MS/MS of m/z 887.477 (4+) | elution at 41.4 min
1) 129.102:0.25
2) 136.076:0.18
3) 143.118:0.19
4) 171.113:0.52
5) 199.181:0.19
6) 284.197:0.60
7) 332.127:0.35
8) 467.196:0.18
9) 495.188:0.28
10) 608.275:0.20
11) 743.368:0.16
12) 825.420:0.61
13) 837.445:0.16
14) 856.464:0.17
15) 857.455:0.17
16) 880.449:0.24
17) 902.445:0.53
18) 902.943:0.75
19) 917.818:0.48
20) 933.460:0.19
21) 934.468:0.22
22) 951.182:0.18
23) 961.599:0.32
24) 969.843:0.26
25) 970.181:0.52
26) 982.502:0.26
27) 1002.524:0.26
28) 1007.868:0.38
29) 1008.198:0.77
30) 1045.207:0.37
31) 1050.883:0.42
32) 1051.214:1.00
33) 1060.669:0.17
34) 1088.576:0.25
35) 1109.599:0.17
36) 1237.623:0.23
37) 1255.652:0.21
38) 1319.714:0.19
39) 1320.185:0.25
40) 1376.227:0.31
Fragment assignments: 961.599 [y9]; 1060.669 [y10 +V]; 1376.227 [y24 2+]; 917.818 [y24 3+]; 969.843 [y26 3+ +GV]; 1007.868 [y27 3+ +N]; 1050.883 [y28 3+ +E]; 1088.576 [y29 3+ +L]; 171.113 [b2 +VA]; 284.197 [b3 +L]; 129.102 [y1-H2O]; 143.118 [a2]; 136.076 [imm(Y)]; 970.181 [y26 3+ iso1]; 1008.198 [y27 3+ iso1]; 1051.214 [y28 3+ iso1]
Best match: VALLENGVLEEYTIEREGEDNIVGGIFKGRVK
Certainty: 0.90
Mods: none | Molecular formula: C157H256N42O51 | Calculated mass: 3545.8730 Da | Intensity explained: 50% | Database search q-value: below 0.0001 | Organism: Akkermansia muciniphila | Observed mass: 3545.879 Da

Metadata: Sample origin: Akkermansia muciniphila ATCC BAA-835. Sample details: strain: MucT (ATCC BAA-835); material: cells; medium: basal medium; treatment: vehicle control; time: 21 h. Digestion was done with trypsin. The measurements used Orbitrap Exploris 480 as the mass spectrometer and HCD for fragmentation.